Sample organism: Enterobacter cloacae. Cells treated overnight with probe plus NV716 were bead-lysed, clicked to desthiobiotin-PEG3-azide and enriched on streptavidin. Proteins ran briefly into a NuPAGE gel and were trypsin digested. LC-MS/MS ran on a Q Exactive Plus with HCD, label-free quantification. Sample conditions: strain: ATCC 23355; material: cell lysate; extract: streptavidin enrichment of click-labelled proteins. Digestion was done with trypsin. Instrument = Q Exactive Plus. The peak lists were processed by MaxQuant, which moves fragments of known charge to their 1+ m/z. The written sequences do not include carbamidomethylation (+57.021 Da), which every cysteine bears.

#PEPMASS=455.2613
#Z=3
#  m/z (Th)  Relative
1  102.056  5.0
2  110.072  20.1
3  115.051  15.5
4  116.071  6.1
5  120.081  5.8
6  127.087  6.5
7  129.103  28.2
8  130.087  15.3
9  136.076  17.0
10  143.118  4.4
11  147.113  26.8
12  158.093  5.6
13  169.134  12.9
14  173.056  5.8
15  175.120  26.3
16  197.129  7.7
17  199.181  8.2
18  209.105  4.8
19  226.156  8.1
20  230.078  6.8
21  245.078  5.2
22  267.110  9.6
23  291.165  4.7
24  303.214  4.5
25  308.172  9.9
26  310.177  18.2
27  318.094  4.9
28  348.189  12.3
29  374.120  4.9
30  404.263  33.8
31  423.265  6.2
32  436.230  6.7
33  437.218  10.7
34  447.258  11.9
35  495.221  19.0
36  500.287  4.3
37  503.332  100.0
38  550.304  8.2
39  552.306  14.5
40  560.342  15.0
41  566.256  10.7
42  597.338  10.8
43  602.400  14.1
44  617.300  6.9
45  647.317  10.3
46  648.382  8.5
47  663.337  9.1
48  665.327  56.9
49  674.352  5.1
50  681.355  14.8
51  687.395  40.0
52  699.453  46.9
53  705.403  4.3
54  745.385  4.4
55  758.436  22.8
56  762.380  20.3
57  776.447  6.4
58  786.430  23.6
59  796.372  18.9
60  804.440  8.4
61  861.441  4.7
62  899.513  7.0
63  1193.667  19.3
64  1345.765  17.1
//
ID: VAHELDPVVTKR 99%
Modifications: none
Monoisotopic mass: 1362.7619 Da
Precursor mass error: +0.1 ppm
Matched intensity: 49%
Cleavages seen: 10 of 11
Protein's organism: Enterobacter cloacae
Order taken from the database: V1-A2
Peak annotations:
102.056	E immonium
110.072	H immonium
143.118	a2
158.093	y1-17
169.134	int(PV-28)
175.120	y1
197.129	int(PV)
209.105	int(AH)
267.110	int(HE)
303.214	y2
308.172	b3
404.263	y3
437.218	b4
495.221	int(HELD)
503.332	y4
550.304	b5
597.338	y10(2+)
602.400	y5
647.317	b6-18
665.327	b6
699.453	y6
762.380	b7
1193.667	y10